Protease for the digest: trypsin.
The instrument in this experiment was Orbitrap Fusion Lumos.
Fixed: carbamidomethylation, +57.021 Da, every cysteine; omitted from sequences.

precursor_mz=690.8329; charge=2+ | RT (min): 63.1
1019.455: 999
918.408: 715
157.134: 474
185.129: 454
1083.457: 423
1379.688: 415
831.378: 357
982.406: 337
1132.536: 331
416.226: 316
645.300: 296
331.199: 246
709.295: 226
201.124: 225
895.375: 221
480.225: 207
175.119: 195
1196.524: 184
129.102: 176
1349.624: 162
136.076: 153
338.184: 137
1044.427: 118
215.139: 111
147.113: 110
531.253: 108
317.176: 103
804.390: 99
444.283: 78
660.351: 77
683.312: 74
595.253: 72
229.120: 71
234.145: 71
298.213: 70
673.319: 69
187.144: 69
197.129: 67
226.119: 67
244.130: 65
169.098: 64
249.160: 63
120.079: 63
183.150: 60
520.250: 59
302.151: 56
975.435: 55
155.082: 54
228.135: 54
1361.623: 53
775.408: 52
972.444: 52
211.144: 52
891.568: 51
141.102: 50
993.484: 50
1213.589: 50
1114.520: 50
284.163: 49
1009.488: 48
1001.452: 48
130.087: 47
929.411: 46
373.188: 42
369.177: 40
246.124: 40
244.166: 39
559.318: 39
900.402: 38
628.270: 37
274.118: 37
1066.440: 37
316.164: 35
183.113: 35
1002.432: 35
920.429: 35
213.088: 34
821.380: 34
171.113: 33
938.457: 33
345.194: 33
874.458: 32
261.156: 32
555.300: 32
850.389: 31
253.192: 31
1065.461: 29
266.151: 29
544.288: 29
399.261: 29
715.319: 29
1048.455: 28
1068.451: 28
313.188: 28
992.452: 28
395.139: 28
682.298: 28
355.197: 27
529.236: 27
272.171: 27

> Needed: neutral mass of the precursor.
1379.651 Da, which is the difference m/z − 1.00728 multiplied by 2.

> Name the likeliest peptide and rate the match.
AIITSWNDGTM(ox)R
Probability correct: 99%
Other possibilities: none found

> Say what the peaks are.
m/z 157.134: a2+
m/z 175.119: y1+
m/z 185.129: b2+
m/z 298.213: b3+
m/z 399.261: b4+
m/z 416.226: y4-CH4SO+
m/z 480.225: y4+
m/z 531.253: y5-CH4SO+
m/z 595.253: y5+
m/z 645.300: y6-CH4SO+
m/z 709.295: y6+
m/z 831.378: y7-CH4SO+
m/z 895.375: y7+
m/z 918.408: y8-CH4SO+
m/z 982.406: y8+
m/z 1019.455: y9-CH4SO+
m/z 1083.457: y9+
m/z 1132.536: y10-CH4SO+

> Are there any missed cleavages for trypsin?
Zero.

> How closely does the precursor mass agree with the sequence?
That is an error of +0.6 ppm, since the calculated m/z is 690.8325.